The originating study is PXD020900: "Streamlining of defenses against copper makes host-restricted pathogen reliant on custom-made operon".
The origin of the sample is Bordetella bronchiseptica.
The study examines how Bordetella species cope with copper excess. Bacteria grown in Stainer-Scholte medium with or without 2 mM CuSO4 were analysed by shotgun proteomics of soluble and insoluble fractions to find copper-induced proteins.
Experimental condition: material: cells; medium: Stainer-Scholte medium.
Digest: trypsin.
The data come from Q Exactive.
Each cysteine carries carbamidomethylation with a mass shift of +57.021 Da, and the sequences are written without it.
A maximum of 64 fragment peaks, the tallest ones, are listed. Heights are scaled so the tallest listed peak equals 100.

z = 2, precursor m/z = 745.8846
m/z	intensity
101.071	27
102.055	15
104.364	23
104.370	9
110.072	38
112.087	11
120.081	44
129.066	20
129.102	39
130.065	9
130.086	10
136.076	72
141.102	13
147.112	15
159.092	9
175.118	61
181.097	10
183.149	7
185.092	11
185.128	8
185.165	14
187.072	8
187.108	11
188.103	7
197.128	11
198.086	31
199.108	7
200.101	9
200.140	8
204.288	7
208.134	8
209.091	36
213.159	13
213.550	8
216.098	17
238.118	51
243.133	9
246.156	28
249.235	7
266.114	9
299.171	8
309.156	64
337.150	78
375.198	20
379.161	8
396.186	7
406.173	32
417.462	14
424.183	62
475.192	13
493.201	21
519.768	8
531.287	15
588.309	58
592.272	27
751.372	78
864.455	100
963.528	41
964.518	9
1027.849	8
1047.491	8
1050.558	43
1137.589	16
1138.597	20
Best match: QPGASSVIYGGVEAR
Confidence in the match: very strong
Modifications: none
Formula: C64H103N19O22
Monoisotopic mass: 1489.7525 Da
Precursor mass error: +1.4 ppm
Share of listed intensity explained: 59%
Bond coverage: 10 of 14
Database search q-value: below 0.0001
From protein: Formate-dependent phosphoribosylglycinamide formyltransferase (purT, Q7WEY0)
Protein positions: 330-344
Taxon: Bordetella bronchiseptica
Residues the ladder does not order: Q1-A4, G11-V12
Peak identities:
* 864.46 = y8
* 337.15 = b4-NH3
* 751.37 = y7
* 136.08 = imm. Y
* 424.18 = b5-NH3
* 175.12 = y1
* 588.31 = y6
* 1050.56 = y10
* 963.53 = y9
* 209.09 = b2-NH3
* 198.09 = int. GAS-H2O
* 246.16 = y2
* 101.07 = a1
* 1138.60 = y11 iso1
* 375.20 = y3
* 129.07 = int. GA
* 216.10 = int. GAS
* 1137.59 = y11
* 531.29 = y5
* 102.06 = imm. E
* 185.17 = int. VI-CO
* 213.16 = int. VI
* 187.11 = int. SV
* 112.09 = imm. R-NH3
* 266.11 = b3-NH3